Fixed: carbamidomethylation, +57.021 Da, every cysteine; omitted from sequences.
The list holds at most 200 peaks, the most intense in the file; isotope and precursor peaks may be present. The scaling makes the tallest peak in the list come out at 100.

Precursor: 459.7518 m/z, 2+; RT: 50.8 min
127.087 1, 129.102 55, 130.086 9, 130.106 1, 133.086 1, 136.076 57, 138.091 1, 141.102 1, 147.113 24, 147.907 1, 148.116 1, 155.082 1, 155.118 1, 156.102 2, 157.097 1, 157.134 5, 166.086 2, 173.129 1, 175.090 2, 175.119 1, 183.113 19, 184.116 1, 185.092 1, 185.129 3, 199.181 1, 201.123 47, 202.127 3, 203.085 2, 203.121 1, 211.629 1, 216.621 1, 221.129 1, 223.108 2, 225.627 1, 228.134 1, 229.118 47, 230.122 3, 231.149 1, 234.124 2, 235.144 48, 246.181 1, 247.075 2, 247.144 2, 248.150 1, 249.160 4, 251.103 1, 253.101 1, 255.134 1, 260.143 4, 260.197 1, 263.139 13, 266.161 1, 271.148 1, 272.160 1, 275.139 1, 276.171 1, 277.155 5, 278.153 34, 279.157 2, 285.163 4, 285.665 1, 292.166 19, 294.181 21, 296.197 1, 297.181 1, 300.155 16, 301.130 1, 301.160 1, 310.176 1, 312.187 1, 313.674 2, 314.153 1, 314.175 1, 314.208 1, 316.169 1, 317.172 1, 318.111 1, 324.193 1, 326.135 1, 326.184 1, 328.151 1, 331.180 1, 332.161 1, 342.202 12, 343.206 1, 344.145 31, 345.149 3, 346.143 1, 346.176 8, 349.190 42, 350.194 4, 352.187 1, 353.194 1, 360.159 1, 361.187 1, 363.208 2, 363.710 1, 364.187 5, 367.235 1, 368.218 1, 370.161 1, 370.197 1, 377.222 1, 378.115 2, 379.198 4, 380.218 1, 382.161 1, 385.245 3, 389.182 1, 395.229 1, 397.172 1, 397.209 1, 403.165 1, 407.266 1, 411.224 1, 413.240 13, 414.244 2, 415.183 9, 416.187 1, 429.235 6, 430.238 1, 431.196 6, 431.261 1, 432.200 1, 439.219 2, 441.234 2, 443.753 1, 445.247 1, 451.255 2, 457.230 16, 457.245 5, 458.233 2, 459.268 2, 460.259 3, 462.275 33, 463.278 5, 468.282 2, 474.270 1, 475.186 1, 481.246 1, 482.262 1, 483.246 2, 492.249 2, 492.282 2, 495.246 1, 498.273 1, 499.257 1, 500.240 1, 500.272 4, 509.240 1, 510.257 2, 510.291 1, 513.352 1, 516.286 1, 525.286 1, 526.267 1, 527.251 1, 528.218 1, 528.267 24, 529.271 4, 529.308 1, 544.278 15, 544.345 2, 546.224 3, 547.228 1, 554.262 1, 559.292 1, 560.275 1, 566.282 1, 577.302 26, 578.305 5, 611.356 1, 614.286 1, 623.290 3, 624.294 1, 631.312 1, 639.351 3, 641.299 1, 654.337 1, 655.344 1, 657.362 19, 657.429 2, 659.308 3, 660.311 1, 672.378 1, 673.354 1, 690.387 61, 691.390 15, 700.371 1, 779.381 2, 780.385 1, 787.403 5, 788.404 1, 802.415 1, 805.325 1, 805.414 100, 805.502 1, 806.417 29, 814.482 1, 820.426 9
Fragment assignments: 147.113 y1 | 278.153 y2 | 349.190 y3 | 462.275 y4 | 577.302 y5 | 690.387 y6 | 805.414 y7 | 229.118 b2 | 342.202 b3 | 457.230 b4 | 129.102 y1-H2O | 130.086 y1-NH3 | 260.143 y2-H2O | 331.180 y3-H2O | 332.161 y3-NH3 | 445.247 y4-NH3 | 559.292 y5-H2O | 560.275 y5-NH3 | 672.378 y6-H2O | 673.354 y6-NH3 | 787.403 y7-H2O | 324.193 b3-H2O | 439.219 b4-H2O | 201.123 a2 | 314.208 a3 | 429.235 a4 | 157.134 internal IA-CO | 175.090 internal AM-CO | 185.129 internal IA | 203.085 internal AM | 300.155 internal DIA | 316.169 internal IAM | 344.145 internal DLD | 413.240 internal LDIA | 431.196 internal DIAM | 130.106 y1-H2O 13C | 148.116 y1 13C | 202.127 a2 13C | 230.122 b2 13C | 279.157 y2 13C | 301.160 internal DIA 13C | 343.206 b3 13C | 345.149 internal DLD 13C | 350.194 y3 13C | 414.244 internal LDIA 13C | 430.238 a4 13C | 432.200 internal DIAM 13C | 458.233 b4 13C | 463.278 y4 13C | 578.305 y5 13C | 691.390 y6 13C | 788.404 y7-H2O 13C | 806.417 y7 13C
Putative peptide: IDLDIAMK
P(correct): 99%
Molecular formula: C40H71N9O13S; Calculated monoisotopic mass: 917.4892 Da; Precursor error: -0.2 ppm; Intensity explained: 61%; Cleavages seen: 7 of 7; Protein: DUF945 domain-containing protein (SMUL_0595, A0AA86AJI4); Precursor neutral mass: 917.489 Da; Order taken from the database: none
Probably co-isolated: VYLSYKF (2+), giving 166.086 y1 | 263.139 b2 | 294.181 y2 | 457.245 y3 | 544.278 y4 | 657.362 y5 | 820.426 y6

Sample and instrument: The study's record names Sulfurospirillum multivorans and Sulfurospirillum cavolei NBRC 109482. Experimental condition: material: cells; extract: crude extract, short SDS gel cleanup. Protein digestion was performed with trypsin. Setup: Orbitrap Fusion, HCD.